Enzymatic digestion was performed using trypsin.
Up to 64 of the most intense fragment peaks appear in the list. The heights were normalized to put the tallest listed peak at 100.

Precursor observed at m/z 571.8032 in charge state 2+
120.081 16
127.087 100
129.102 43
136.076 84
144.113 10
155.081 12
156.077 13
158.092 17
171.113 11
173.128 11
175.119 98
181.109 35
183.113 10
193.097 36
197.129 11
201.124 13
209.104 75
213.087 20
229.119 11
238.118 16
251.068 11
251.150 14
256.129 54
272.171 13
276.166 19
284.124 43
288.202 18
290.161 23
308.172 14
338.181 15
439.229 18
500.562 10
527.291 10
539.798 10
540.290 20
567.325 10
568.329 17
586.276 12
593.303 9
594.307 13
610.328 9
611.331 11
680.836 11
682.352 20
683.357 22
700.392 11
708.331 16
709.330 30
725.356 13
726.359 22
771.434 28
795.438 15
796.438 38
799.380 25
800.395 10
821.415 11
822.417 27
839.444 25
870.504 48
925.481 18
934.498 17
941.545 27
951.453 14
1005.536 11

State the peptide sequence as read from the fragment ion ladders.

In neutral form, the 2+ precursor at m/z 571.8032 has a mass of 1141.592 Da.

y series | from C-terminus | start H2O + H+ (19.018):
y1 175.119: +156.101 = R
y2 288.202: +113.083 = L/I
y 934.498: +646.296 = an open gap
y 1005.536: +71.038 = A
The whole peptide (MH+) lies 137.06 above the last y ion, matching H

b series, N-terminal residue first, counted from a proton (1.007):
b2 209.104: +208.097 = tentatively A + H, order unknown
b3 308.172: +99.068 = V
b 726.359: +418.187 = an open gap
Going from the last b ion to the whole peptide (MH+ minus water): 398.23 = an open gap

From b 726.359, y 288.202 and the neutral mass: 129.05 = E

Partial sequence: HAV<418.187>ELR. I and L are not distinguished.

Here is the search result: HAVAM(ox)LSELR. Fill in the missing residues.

- AM(ox)LS: calculated 418.189, observed 418.187
Total: 1141.591 Da calculated, 1141.592 Da from the precursor.

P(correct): 0.99
Interpreted peaks:
158.09	y1-NH3
175.12	y1
181.11	a2
209.10	b2
288.20	y2
290.16	b3-H2O
308.17	b3
726.36	b7
771.43	y7-CH4SO
870.50	y8-CH4SO
934.50	y8
941.55	y9-CH4SO
1005.54	y9